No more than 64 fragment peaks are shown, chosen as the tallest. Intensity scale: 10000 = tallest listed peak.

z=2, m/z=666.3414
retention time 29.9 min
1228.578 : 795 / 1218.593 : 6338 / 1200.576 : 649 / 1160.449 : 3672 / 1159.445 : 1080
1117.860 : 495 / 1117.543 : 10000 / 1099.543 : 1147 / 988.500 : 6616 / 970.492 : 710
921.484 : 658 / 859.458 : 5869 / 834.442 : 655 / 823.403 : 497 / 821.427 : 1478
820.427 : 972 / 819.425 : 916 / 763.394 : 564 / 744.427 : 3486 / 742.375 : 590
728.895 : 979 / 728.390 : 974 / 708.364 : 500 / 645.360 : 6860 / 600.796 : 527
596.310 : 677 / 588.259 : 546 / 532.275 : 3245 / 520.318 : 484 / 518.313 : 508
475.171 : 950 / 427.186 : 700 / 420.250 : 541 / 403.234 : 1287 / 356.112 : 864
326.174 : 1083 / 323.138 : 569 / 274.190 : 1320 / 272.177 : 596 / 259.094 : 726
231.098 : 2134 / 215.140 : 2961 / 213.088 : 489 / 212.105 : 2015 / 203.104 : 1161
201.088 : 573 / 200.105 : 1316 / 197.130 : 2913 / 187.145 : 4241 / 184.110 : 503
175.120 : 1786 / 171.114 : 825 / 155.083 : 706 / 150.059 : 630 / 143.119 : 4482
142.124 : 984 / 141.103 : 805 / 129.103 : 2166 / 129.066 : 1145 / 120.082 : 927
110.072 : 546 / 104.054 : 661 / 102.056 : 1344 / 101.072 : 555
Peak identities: {"imm(E)": 102.056, "y1": 175.120, "a2": 187.145, "b2-H2O": 197.130, "int(TE-CO)": 203.104, "int(TE-H2O)": 213.088, "b2": 215.140, "int(TE)": 231.098, "int(EE)": 259.094, "y2": 274.190, "b3-H2O": 326.174, "y3": 403.234, "int(TEED)": 475.171, "y4": 532.275, "b5": 588.259, "y10-H2O++": 600.796, "y5": 645.360, "y6": 744.427, "y7": 859.458, "y8-H2O": 970.492, "y8": 988.500, "y9-H2O": 1099.543, "y9": 1117.543, "y10-H2O": 1200.576, "y10": 1218.593}
Leading candidate: ITEEDVLEEVR
Posterior probability: 0.99
Runners-up: n/a
Modified residues: none; Monoisotopic mass: 1330.6616 Da; Intensity explained: 64%; Cleavages seen: 10 of 10; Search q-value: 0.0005; Protein: Antitoxin (SAMN02745219_01594, A0A1M6FY58); Measured neutral mass: 1330.668 Da

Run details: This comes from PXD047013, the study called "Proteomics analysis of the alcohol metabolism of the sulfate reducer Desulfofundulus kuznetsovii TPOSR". The sample was obtained from Desulfofundulus sp. TPOSR. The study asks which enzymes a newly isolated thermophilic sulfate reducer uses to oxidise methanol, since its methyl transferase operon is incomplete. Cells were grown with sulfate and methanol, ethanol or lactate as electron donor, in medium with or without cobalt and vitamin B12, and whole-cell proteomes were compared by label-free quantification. Experimental condition: strain: TPOSR (DSM 110707); genome: GCF_011393055.1; material: cells; treatment: methanol (20 mM) as electron donor; time: mid-exponential phase. The digesting enzyme was trypsin. Setup: Orbitrap Exploris 480, HCD.